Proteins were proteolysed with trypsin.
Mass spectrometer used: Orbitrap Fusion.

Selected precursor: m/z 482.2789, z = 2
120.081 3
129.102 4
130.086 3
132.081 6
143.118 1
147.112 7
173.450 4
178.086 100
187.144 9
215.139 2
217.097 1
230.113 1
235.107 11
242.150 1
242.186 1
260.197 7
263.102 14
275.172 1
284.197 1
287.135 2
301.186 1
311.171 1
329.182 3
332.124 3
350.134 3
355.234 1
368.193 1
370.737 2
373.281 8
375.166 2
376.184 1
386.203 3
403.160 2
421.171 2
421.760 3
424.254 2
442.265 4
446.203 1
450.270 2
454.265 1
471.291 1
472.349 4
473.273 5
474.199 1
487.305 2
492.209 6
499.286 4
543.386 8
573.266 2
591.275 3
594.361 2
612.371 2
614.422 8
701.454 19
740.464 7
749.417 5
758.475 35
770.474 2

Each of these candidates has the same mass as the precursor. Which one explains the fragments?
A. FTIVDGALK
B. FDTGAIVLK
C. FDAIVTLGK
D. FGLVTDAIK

B, i.e. FDTGAIVLK. Matched ions (b and y): 2 for A, 8 for B, 3 for C and 2 for D.

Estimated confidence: highly likely, 90%
Alternatives: FDTGAVILK (less likely, 10%)
Annotated peaks for the leading candidate: 701.454 y7 | 263.102 b2 | 235.107 a2 | 543.386 y5 | 147.112 y1 | 260.197 y2 | 492.209 b5 | 473.273 parent-H2O^2+ | 472.349 y4 | 129.102 y1-H2O | 120.081 immonium F | 130.086 y1-NH3 | 403.160 b4-H2O | 421.171 b4 | 284.197 int(AIV) | 230.113 int(TGA) | 474.199 b5-H2O | 242.150 int(GAI) | 242.186 y2-H2O